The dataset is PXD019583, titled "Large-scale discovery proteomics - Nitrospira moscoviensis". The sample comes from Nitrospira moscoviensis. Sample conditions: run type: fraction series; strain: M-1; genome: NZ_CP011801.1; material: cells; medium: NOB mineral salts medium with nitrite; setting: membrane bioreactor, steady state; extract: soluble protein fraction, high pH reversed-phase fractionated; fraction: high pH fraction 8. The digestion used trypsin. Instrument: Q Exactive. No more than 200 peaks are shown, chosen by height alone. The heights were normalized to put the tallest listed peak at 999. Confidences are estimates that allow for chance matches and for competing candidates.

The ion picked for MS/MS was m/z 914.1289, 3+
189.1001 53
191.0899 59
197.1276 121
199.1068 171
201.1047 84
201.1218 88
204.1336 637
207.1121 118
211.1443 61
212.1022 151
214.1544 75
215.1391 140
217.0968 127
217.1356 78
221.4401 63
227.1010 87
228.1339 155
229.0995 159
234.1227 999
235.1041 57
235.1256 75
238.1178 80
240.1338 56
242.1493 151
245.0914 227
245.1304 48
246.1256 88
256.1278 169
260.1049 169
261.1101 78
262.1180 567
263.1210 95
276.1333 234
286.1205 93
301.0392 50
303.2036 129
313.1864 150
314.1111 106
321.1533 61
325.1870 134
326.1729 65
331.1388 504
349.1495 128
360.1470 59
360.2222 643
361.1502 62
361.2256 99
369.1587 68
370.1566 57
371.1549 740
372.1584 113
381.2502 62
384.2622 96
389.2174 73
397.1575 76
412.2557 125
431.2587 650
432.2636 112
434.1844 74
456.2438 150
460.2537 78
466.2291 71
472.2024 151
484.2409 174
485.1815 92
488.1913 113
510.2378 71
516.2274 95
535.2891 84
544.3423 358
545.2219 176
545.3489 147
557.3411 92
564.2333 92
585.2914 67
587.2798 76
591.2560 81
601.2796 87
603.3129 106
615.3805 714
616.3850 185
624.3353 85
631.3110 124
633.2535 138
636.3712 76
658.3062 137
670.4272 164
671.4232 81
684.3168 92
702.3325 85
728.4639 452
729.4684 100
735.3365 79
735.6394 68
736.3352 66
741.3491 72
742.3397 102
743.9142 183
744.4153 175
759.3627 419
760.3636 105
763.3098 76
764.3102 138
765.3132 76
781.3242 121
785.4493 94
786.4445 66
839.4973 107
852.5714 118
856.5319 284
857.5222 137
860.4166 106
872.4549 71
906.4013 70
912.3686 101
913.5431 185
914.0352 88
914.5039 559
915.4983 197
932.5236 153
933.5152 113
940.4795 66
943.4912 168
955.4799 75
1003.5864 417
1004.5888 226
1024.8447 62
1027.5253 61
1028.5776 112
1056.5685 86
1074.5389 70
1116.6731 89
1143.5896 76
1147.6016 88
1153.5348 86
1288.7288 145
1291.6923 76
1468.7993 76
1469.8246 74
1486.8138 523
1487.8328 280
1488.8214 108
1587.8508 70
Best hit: NFSFGPMMQITPTGDLFQIALAGVGK (0.99)
Modifications: none; Elemental formula: C125H194N30O35S2; Mass error: -4.2 ppm; Backbone bonds with an ion: 17 of 25; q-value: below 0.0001; Species: Nitrospira moscoviensis; Measured neutral mass: 2739.365 Da; Residues the ladder does not order: N1-F2, F4-M7, Q9-I10, P12-T13, G14-D15, G25-K26
Interpreted peaks: 197.1276 internal-IT-H2O, 199.1068 internal-TP, 201.1047 internal-PM-CO, 204.1336 y2, 214.1544 internal-QI-CO, 215.1391 internal-IT, 228.1339 internal-AGV, 229.0995 internal-PM, 234.1227 a2, 235.1256 a2 isotope, 238.1178 internal-PTG-H2O, 242.1493 internal-QI, 245.0914 b2-NH3, 256.1278 internal-PTG, 260.1049 internal-MQ, 262.1180 b2, 263.1210 b2 isotope, 276.1333 internal-FQ, 286.1205 internal-GPM, 303.2036 y3, 313.1864 internal-QIA, 321.1533 a3, 331.1388 b3-H2O, 349.1495 b3, 360.2222 y4, 361.2256 y4 isotope, 371.1549 internal-PTGD, 372.1584 internal-PTGD isotope, 389.2174 internal-LFQ, 431.2587 y5, 432.2636 y5 isotope, 460.2537 internal-FQIA, 484.2409 internal-PTGDL, 544.3423 y6, 545.3489 y6 isotope, 601.2796 internal-PMMQI, 615.3805 y7, 616.3850 y7 isotope, 631.3110 internal-PTGDLF, 702.3325 internal-PMMQIT, 728.4639 y8, 729.4684 y8 isotope, 743.9142 y15 2+, 744.4153 y15 2+ isotope, 763.3098 b7-H2O, 764.3102 b7-NH3, 765.3132 b7-NH3 isotope, 781.3242 b7, 839.4973 y9-NH3, 856.5319 y9, 912.3686 b8, 1003.5864 y10, 1004.5888 y10 isotope, 1116.6731 y11, 1288.7288 y13, 1468.7993 y15-H2O, 1486.8138 y15, 1587.8508 y16